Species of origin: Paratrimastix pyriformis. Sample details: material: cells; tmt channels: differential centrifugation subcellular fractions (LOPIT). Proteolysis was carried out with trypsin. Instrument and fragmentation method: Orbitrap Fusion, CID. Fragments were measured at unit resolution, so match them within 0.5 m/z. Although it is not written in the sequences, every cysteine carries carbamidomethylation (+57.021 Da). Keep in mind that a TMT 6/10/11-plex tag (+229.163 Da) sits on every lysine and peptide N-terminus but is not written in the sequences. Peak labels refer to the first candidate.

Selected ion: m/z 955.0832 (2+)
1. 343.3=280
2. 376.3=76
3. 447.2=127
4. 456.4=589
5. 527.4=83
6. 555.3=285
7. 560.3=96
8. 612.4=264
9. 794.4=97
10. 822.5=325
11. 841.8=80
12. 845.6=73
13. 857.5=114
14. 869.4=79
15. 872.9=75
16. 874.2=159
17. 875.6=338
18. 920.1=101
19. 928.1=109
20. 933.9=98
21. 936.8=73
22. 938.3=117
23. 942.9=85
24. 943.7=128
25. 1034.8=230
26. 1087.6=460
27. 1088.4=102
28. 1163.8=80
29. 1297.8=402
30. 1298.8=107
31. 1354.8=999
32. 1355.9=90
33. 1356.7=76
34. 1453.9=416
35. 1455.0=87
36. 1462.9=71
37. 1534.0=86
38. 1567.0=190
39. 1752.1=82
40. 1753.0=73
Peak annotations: [(376.3, "y1"), (447.2, "y2"), (560.3, "y3"), (875.6, "y5"), (1087.6, "y7"), (1297.8, "y9"), (1354.8, "y10"), (1453.9, "y11"), (1567.0, "y12"), (343.3, "b1"), (456.4, "b2"), (555.3, "b3"), (612.4, "b4"), (822.5, "b6"), (1034.8, "b8"), (1163.8, "b9"), (1462.9, "b11"), (1534.0, "b12"), (857.5, "y5-H2O"), (527.4, "a3"), (1088.4, "y7 isotope"), (1298.8, "y9 isotope"), (1355.9, "y10 isotope"), (1455.0, "y11 isotope")]
Possible sequences:
  LLVGPIPDEWIAK: 99%
PTMs: only the fixed ones; Molecular formula: C86[13C]8H151N17[15N]2O22; Theoretical neutral mass: 1908.1490 Da; Explained intensity: 80%; Backbone bonds with an ion: 10 of 12; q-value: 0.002; Protein match: Uncharacterized protein (PAPYR_4028, A0ABQ8UL78); Neutral mass: 1908.152 Da; Peptide ends: one end was not made by the enzyme